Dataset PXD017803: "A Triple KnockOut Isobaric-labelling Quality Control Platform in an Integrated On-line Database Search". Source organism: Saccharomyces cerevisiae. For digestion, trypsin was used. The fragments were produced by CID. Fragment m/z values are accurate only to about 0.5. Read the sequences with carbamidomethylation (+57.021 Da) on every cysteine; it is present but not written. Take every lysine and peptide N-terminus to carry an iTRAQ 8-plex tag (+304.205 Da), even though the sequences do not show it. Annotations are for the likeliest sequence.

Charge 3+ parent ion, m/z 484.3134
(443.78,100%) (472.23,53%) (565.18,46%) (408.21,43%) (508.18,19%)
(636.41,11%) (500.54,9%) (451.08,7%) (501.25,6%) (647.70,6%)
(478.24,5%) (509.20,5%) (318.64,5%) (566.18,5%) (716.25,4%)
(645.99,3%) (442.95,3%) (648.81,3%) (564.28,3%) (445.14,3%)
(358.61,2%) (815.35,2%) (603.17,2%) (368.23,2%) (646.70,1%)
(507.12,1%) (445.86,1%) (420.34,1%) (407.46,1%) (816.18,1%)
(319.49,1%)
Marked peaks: y1 +K = 451.08, y2 +G = 508.18, y3 +G = 565.18, y4 +A = 636.41, y4++ = 318.64, b4 = 603.17, b5 +L = 716.25, b5++ = 358.61, b6 +V = 815.35, b6++ = 408.21, b7++ +A = 443.78, b8++ +G = 472.23, b9++ +G = 500.54, y2 iso1 = 509.20, y3 iso1 = 566.18, b6 iso1 = 816.18
First choice: AAVGLVAGGK
Assignment confidence: confident, 99%
Close rivals: -
PTMs: only the fixed ones | Theoretical neutral mass: 1449.9129 Da | Cleavages seen: 6 of 9 | Observed mass: 1449.918 Da | Cleavage: one end was not made by the enzyme | Order not shown by the fragments: A1-G4